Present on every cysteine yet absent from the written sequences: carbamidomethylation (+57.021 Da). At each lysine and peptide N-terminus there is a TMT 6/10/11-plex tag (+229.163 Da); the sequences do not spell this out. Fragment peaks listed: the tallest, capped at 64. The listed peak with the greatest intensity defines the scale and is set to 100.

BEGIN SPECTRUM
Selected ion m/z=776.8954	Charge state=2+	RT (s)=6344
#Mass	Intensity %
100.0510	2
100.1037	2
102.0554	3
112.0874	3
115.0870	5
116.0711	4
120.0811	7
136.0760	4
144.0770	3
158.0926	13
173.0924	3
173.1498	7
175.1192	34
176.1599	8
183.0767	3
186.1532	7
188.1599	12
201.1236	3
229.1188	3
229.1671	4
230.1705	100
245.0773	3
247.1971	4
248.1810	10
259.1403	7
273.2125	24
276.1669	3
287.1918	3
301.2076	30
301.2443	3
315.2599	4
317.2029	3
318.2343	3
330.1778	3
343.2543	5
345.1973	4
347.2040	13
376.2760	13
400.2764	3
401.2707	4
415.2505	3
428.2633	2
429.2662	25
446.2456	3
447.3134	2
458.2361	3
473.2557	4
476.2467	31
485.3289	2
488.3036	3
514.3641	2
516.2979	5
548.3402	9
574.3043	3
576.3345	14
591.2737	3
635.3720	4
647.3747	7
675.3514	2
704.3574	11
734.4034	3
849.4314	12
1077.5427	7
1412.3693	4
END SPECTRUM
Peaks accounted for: y1 175.1192, y2 276.1669, y3 347.2040, y4 476.2467, y5 591.2737, y6 704.3574, b1 301.2076, b2 429.2662, b3 576.3345, b4 647.3747, b5 734.4034, b6 849.4314, b8 1077.5427, y1-17 158.0926, y2-17 259.1403, y3-17 330.1778, y4-18 458.2361, a1 273.2125, a2 401.2707, a3 548.3402, internal AT 173.0924, internal DL-28 201.1236, internal DL 229.1188, internal DE 245.0773, E immonium 102.0554, R-17 immonium 112.0874, F immonium 120.0811, whole tag 230.1705
Putative peptide: AQFASDLDEATR
Match confidence: 0.99
PTMs: only the fixed ones; Formula: C63[13C]4H106N17[15N]O24; Precursor mass error: +2.0 ppm; Explained intensity: 71%; Neutral mass: 1551.776 Da; Termini: one end was not made by the enzyme; Order not shown by the fragments: none

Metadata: Protease used: trypsin. Fragment spectra were generated by HCD and measured on Q Exactive HF.